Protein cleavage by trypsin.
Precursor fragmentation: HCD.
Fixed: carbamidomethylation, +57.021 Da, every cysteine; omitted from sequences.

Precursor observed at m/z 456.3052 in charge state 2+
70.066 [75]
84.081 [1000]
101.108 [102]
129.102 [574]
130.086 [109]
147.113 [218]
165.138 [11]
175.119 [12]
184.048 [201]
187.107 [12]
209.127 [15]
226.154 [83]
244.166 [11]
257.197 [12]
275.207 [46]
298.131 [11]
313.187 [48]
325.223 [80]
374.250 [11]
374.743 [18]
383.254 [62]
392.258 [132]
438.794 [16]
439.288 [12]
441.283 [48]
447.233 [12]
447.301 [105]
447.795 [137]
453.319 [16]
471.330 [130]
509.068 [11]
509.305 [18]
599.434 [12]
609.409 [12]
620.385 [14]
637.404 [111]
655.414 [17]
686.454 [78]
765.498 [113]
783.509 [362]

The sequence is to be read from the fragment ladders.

The 2+ precursor at m/z 456.3052 corresponds to a neutral mass of 910.596 Da.

y series from the C-terminal end, starting value H2O + H+ (19.018):
y1 147.113: +128.095 = K
y2 275.207: +128.094 = K
y4 471.330: +196.123 = a gap that may be P + V (this step gives no order)
y6 686.454: +215.124 = a gap that may be K + S (this step gives no order)
y7 783.509: +97.055 = P
MH+ exceeds the last y ion by 128.09, corresponding to K

In the b series, reading runs from the N-terminus and begins at a proton (1.007):
b2 226.154: +225.147 = a gap that may be K + P (this step gives no order)
b3 313.187: +87.033 = S
b4 441.283: +128.096 = K
b6 637.404: +196.121 = a gap that may be P + V (this step gives no order)
b7 765.498: +128.094 = K
What remains between the final b ion and the whole peptide (MH+, less water)? 128.09 = K

Together the steps give KPSK[gap 196.121]KK, with each open stretch written as its mass.

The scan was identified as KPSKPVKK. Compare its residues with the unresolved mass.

196.121: PV, 196.121 by calculation
Its calculated mass is 910.596 Da, and the precursor gives 910.596.

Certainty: 0.99
Fragment matches:
m/z 70.066: immonium P
m/z 84.081: immonium K-NH3
m/z 101.108: a1
m/z 129.102: y1-H2O
m/z 130.086: y1-NH3
m/z 147.113: y1
m/z 209.127: b2-NH3
m/z 226.154: b2
m/z 257.197: y2-H2O
m/z 275.207: y2
m/z 313.187: b3
m/z 325.223: internal KPV
m/z 374.250: b7-H2O(2+)
m/z 374.743: b7-NH3(2+)
m/z 383.254: b7(2+)
m/z 392.258: y7(2+)
m/z 441.283: b4
m/z 447.301: parent-H2O(2+)
m/z 447.795: parent-NH3(2+)
m/z 453.319: y4-H2O
m/z 471.330: y4
m/z 509.305: internal PSKPV
m/z 609.409: a6
m/z 637.404: b6
m/z 686.454: y6
m/z 765.498: b7
m/z 783.509: y7